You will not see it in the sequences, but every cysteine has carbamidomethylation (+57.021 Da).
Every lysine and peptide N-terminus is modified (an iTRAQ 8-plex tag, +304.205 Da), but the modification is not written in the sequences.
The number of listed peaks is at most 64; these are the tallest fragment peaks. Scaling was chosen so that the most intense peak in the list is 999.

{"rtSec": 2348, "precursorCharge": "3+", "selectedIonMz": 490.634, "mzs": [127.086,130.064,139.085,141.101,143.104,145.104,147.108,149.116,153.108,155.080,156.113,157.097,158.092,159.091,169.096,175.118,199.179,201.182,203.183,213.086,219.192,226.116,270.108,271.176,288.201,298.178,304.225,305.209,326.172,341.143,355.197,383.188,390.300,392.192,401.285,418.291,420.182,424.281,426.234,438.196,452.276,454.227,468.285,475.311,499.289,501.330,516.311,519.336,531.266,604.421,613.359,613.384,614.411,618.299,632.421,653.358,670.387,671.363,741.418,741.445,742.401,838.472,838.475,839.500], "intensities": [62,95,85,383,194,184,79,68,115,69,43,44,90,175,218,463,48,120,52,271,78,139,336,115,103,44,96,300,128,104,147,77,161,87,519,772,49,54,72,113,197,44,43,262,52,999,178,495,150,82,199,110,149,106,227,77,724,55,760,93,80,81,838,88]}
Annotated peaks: 127.086 = int. GP-28, 141.101 = int. PA-28, 155.080 = int. GP, 158.092 = y1-17, 169.096 = int. PA, 175.118 = y1, 213.086 = int. PD, 226.116 = int. PAG, 270.108 = int. GPD, 271.176 = y2-17, 288.201 = y2, 298.178 = y5-18^2, 305.209 = tag ion, 341.143 = int. AGPD, 383.188 = int. GPDI, 390.300 = a1, 401.285 = y3, 418.291 = b1, 438.196 = int. PAGPD, 499.289 = y4-17, 501.330 = b2-18, 516.311 = y4, 519.336 = b2, 604.421 = a3, 613.359 = y5, 614.411 = b3-18, 632.421 = b3, 653.358 = y6-17, 670.387 = y6, 741.418 = y7, 838.475 = y8
Potential peptides: {"ITLPAGPDILR": "99%"}
PTMs: only the fixed ones
Theoretical neutral mass: 1468.8920 Da
Bond coverage: 10 of 10
Taxon: Felis catus

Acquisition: The biological material was derived from Felis catus. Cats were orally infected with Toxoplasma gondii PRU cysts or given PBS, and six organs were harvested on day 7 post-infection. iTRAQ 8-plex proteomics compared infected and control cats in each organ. Sample conditions: time: 7 days post-infection. Protease for the digest: trypsin. Measured on TripleTOF 5600.